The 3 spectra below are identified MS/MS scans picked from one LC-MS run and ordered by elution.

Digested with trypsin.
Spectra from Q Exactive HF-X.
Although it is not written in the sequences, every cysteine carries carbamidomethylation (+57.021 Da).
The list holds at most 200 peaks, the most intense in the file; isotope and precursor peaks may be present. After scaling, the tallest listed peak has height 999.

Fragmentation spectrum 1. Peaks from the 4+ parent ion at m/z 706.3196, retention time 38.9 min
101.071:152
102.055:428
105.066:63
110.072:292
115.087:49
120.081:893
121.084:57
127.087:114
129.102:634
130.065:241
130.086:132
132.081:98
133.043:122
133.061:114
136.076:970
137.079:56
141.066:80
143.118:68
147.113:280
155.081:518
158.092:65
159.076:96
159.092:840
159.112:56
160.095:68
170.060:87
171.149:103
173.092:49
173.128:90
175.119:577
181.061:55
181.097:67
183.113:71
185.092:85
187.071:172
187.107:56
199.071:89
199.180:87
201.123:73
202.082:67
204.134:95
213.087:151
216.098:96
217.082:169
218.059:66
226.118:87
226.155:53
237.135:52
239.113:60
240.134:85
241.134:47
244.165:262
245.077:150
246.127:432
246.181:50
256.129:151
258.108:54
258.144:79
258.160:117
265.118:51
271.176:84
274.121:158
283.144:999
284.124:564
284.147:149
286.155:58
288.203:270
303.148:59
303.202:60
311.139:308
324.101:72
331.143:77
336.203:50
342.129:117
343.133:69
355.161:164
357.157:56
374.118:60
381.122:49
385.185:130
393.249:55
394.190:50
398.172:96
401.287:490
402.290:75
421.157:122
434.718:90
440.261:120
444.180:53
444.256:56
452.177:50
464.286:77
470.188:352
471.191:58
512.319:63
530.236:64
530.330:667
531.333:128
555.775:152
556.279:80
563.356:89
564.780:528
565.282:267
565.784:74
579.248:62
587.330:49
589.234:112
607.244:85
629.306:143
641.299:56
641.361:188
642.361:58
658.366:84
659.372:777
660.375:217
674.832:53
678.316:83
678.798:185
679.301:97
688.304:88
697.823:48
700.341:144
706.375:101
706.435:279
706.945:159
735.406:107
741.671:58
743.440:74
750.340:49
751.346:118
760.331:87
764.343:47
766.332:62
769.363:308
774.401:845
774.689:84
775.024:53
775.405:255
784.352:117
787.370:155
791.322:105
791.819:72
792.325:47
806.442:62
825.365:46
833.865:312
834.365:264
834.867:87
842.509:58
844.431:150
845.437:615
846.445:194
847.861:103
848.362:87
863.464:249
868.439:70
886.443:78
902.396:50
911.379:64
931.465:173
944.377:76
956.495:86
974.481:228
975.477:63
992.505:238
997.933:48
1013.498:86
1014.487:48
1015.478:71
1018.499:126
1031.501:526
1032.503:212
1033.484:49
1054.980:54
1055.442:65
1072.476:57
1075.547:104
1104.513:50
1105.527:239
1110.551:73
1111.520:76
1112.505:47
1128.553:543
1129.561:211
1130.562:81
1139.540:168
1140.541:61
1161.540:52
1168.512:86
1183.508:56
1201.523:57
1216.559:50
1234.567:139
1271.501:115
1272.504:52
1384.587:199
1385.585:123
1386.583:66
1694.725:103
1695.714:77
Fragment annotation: y1 (175.119), y2 (288.203), y3 (401.287), y4 (530.330), y5 (659.372), y6 (774.401), y7 (845.437), y8 (974.481), y9 (1031.501), y10 (1128.553), y10^2 (564.780), b2 (311.139), b3 (398.172), b6 (784.352), b7 (944.377), b8 (1072.476), b9 (1201.523), b12^2 (791.322), b13 (1694.725), b13^2 (847.861), y1-NH3 (158.092), y2-NH3 (271.176), y4-H2O (512.319), y5-H2O (641.361), y9-H2O (1013.498), y10-H2O (1110.551), y10-NH3 (1111.520), y10-H2O^2 (555.775), b8-NH3 (1055.442), b9-H2O (1183.508), a2 (283.144), PG-CO internal (127.087), PG internal (155.081), GE-CO internal (159.076), GE internal (187.071), SE-H2O internal (199.071), SE internal (217.082), CG internal (218.059), EK-H2O internal (240.134), DE internal (245.077), GEA internal (258.108), EK internal (258.144), PGE internal (284.124), YC internal (324.101), CGI internal (331.143), PGEA internal (355.161), DEE internal (374.118), YCG internal (381.122), PGEAD internal (470.188), imm(E) (102.055), imm(F) (120.081), imm(C(cam)) (133.043), imm(Y) (136.076), imm(F) M+1 (121.084), imm(Y) M+1 (137.079), a2 M+1 (284.147), y3 M+1 (402.290), PGEAD internal M+1 (471.191), y4 M+1 (531.333), y10-H2O^2 M+1 (556.279), y10^2 M+1 (565.282), y10^2 M+2 (565.784), y5-H2O M+1 (642.361), y5 M+1 (660.375), y6 M+1 (775.405), b12^2 M+1 (791.819), b12^2 M+2 (792.325), y7 M+1 (846.445), b13^2 M+1 (848.362), y8 M+1 (975.477), y9 M+1 (1032.503), y10 M+1 (1129.561), y10 M+2 (1130.562), b13 M+1 (1695.714)
Peptide: FYSEKECKEYCGIPGEADEELLR - 99%
Theoretical neutral mass: 2821.2575 Da | Error: -2.9 ppm | Share of listed intensity explained: 54% | Backbone bonds with an ion: 17 of 22

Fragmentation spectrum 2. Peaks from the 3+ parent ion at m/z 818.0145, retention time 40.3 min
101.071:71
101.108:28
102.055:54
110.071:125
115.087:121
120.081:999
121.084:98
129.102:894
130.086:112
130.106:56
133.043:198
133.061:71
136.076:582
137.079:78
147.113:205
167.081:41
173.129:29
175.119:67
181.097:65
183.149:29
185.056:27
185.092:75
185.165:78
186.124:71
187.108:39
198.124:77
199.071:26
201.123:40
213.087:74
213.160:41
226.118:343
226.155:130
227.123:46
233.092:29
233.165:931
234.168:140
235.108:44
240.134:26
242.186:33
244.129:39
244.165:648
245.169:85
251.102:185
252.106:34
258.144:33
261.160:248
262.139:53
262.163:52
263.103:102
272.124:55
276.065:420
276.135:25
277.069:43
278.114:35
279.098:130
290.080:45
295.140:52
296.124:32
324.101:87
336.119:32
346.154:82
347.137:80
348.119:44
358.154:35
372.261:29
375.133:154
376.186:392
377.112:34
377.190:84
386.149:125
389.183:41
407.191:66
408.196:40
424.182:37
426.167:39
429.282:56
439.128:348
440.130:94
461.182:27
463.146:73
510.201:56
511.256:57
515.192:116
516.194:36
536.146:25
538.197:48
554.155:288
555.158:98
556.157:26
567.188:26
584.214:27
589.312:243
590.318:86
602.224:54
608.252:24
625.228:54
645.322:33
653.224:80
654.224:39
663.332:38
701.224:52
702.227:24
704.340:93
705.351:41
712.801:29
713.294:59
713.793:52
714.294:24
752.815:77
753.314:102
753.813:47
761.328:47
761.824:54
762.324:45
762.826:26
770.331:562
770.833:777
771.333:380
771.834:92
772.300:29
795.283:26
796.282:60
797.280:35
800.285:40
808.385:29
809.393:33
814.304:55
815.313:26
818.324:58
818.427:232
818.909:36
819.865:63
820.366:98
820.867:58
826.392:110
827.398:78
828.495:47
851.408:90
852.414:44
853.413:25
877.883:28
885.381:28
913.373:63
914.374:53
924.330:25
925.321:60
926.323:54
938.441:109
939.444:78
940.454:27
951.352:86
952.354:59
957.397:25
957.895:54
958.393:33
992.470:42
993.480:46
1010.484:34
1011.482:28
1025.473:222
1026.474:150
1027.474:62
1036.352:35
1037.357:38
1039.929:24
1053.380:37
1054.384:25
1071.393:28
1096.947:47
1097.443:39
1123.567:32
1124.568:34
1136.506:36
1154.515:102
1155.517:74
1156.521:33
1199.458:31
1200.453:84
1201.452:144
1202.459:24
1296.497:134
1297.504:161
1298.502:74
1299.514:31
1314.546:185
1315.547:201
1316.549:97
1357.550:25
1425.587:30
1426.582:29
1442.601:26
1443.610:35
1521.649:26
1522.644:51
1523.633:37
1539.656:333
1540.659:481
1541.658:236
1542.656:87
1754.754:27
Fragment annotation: y1 (147.113), y2 (244.165), y3 (372.261), y4 (429.282), y5 (589.312), y6 (704.340), y7 (851.408), y8 (938.441), y9 (1025.473), y10 (1154.515), y11 (1314.546), y12 (1442.601), y13 (1539.656), y13^2 (770.331), y14^2 (819.865), y16^2 (957.397), b2 (261.160), b3 (376.186), b6 (814.304), b7 (913.373), y1-H2O (129.102), y1-NH3 (130.086), y2-H2O (226.155), y10-H2O (1136.506), y12-NH3 (1425.587), y12-H2O^2 (712.801), y12-NH3^2 (713.294), y13-H2O (1521.649), y13-H2O^2 (761.328), y13-NH3^2 (761.824), a2 (233.165), a7 (885.381), GK internal (186.124), PQ-CO internal (198.124), PQ internal (226.118), SF internal (235.108), DY-CO internal (251.102), FD internal (263.103), CD internal (276.065), DY internal (279.098), CE internal (290.080), YC internal (324.101), CGK internal (346.154), CDV internal (375.133), CES internal (377.112), PQC internal (386.149), FDY internal (426.167), DYC internal (439.128), DCGK internal (461.182), PQCE internal (515.192), YCDV internal (538.197), DYCD internal (554.155), PQCES internal (602.224), imm(Q) (101.071), imm(K) (101.108), imm(E) (102.055), imm(F) (120.081), imm(C(cam)) (133.043), imm(Y) (136.076), imm(F) M+1 (121.084), y1-H2O M+1 (130.106), imm(Y) M+1 (137.079), PQ internal M+1 (227.123), a2 M+1 (234.168), y2 M+1 (245.169), DY-CO internal M+1 (252.106), b2 M+1 (262.163), CD internal M+1 (277.069), b3 M+1 (377.190), DYC internal M+1 (440.130), PQCE internal M+1 (516.194), DYCD internal M+1 (555.158), DYCD internal M+2 (556.157), y5 M+1 (590.318), y12-NH3^2 M+1 (713.793), y12-NH3^2 M+2 (714.294), y13-NH3^2 M+1 (762.324), y13-NH3^2 M+2 (762.826), y13^2 M+1 (770.833), y13^2 M+2 (771.333), y13^2 M+3 (771.834), b6 M+1 (815.313), y14^2 M+1 (820.366), y14^2 M+2 (820.867), y7 M+1 (852.414), y7 M+2 (853.413), b7 M+1 (914.374), y8 M+1 (939.444), y8 M+2 (940.454), y16^2 M+1 (957.895), y16^2 M+2 (958.393), y9 M+1 (1026.474), y9 M+2 (1027.474), y10 M+1 (1155.517), y10 M+2 (1156.521), y11 M+1 (1315.547), y11 M+2 (1316.549), y12-NH3 M+1 (1426.582), y12 M+1 (1443.610), y13 M+1 (1540.659), y13 M+2 (1541.658), y13 M+3 (1542.656)
Peptide: LFDYCDVPQCESSFDCGKPK - 99%
Theoretical neutral mass: 2451.0181 Da | Error: +1.4 ppm | Share of listed intensity explained: 75% | Backbone bonds with an ion: 17 of 19

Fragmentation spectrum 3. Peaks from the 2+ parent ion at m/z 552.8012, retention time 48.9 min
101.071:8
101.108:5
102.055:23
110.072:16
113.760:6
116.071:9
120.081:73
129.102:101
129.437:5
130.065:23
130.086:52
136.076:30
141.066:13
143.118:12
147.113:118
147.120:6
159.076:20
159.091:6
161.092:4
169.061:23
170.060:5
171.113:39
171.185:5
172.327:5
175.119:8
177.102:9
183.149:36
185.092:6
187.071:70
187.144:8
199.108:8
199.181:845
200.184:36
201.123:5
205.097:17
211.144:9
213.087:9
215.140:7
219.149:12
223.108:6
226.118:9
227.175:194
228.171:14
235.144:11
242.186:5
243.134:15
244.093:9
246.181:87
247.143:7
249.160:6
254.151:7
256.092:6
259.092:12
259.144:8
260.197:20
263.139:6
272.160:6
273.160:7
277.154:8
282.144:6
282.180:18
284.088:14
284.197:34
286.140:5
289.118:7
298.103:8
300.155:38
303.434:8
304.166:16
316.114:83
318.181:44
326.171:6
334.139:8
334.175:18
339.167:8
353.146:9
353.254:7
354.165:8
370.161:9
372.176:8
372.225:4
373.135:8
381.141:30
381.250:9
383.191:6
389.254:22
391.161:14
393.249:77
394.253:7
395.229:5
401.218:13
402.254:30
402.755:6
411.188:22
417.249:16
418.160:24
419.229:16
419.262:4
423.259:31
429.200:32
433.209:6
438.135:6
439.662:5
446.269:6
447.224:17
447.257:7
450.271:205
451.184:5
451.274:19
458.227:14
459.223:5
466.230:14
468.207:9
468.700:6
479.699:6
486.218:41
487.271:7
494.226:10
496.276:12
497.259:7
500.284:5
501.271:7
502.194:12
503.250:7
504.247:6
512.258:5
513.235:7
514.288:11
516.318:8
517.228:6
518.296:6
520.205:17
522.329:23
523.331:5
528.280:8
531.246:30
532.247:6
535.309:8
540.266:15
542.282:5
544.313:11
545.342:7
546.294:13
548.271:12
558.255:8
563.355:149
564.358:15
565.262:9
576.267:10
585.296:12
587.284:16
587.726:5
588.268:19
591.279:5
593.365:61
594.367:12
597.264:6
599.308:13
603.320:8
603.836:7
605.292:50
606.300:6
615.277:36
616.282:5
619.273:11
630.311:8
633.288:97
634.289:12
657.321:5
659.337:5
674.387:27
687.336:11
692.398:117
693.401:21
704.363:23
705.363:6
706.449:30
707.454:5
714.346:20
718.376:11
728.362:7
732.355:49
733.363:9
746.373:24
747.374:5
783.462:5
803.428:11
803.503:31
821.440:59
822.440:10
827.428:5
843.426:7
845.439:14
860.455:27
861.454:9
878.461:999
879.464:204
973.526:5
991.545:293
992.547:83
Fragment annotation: y1 (147.113), y2 (260.197), y3 (423.259), y4 (522.329), y5 (593.365), y6 (706.449), y7 (803.503), y7^2 (402.254), b2 (187.071), y1-H2O (129.102), y1-NH3 (130.086), y2-H2O (242.186), b2-H2O (169.061), b3-H2O (284.088), b4-H2O (381.141), b5-H2O (494.226), b6-H2O (565.262), a1 (102.055), a2 (159.076), imm(K) (101.108), imm(Y) (136.076), y7^2 M+1 (402.755), y4 M+1 (523.331), y5 M+1 (594.367), y6 M+1 (707.454)
Peptide: EGDPLAVYLK - 90%
Theoretical neutral mass: 1103.5863 Da | Error: +1.4 ppm | Share of listed intensity explained: 12% | Backbone bonds with an ion: 8 of 9
Apparently also in the isolation window: ILGEELGFVK/2 at m/z 552.82, with b2 (227.175), y2 (246.181), b3 (284.197), y3 (393.249), y4 (450.271), b5 (542.282), y5 (563.355), y6 (692.398), y7 (821.440), y8 (878.461), y9 (991.545)